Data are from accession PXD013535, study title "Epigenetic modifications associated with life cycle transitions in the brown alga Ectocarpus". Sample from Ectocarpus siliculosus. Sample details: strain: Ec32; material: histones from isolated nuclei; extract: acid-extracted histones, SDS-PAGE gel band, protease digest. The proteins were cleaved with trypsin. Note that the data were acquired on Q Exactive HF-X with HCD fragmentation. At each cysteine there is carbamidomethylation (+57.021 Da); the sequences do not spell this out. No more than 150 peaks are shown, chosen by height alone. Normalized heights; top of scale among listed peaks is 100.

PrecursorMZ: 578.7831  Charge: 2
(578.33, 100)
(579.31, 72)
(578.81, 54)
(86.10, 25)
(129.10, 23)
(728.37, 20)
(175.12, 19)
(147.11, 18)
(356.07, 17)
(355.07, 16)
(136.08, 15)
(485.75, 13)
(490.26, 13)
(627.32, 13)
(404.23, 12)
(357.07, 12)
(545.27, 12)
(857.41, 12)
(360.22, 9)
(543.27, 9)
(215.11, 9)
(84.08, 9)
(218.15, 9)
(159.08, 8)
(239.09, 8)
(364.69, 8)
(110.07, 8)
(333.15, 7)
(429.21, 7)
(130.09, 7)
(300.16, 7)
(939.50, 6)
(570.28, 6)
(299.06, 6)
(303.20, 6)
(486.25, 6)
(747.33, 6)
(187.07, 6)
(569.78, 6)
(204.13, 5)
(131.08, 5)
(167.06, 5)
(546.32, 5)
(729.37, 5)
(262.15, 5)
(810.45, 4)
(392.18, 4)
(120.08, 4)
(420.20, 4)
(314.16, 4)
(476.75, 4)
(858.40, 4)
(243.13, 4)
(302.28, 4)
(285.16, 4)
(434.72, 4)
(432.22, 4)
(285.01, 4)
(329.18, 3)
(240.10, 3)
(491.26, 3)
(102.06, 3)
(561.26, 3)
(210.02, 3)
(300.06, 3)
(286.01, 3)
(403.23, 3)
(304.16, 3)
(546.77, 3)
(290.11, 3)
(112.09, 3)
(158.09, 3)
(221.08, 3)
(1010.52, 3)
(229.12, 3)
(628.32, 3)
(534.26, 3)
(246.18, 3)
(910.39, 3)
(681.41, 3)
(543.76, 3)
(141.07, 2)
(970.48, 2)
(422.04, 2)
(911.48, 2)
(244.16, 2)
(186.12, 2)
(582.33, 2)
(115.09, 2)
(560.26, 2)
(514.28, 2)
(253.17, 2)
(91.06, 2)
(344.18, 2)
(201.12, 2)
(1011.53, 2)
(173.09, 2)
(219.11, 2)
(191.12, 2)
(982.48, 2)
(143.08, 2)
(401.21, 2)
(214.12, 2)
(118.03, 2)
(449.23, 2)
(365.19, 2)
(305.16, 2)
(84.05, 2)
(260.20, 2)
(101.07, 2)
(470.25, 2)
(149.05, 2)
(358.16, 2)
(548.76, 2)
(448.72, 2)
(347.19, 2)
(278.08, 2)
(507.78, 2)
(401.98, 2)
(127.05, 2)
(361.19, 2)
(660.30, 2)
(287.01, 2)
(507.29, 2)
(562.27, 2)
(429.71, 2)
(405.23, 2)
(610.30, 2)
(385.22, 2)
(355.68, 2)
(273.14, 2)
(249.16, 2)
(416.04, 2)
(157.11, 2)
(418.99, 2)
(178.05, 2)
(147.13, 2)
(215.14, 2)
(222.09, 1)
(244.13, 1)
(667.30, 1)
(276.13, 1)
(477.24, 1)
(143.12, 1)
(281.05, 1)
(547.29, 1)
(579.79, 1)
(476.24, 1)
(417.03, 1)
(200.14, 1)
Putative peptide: ADLETHSVER
Chance of being right: 99%
Other candidates: n/a
PTMs: none
Chemical formula: C47H77N15O19
Matched intensity: 26%
Bond coverage: 9 of 9
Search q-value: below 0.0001
Organism: Ectocarpus siliculosus
Assigned peaks: 175.12 y1, 304.16 y2, 403.23 y3, 490.26 y4, 627.32 y5, 314.16 y5++, 728.37 y6, 364.69 y6++, 857.41 y7, 485.75 y8++, 543.27 y9++, 187.07 b2, 300.16 b3, 667.30 b6, 157.11 y1-H2O, 158.09 y1-NH3, 385.22 y3-H2O, 305.16 y5-H2O++, 355.68 y6-H2O++, 420.20 y7-H2O++, 476.75 y8-H2O++, 534.26 y9-H2O++, 159.08 a2, 569.78 parent-H2O++, 344.18 internal LET, 358.16 internal DLE, 84.05 immonium E-H2O, 86.10 immonium L/I, 102.06 immonium E, 110.07 immonium H, 112.09 immonium R-NH3, 491.26 y4 M+1, 543.76 y9++ M+1, 570.28 parent-H2O++ M+1, 628.32 y5 M+1, 729.37 y6 M+1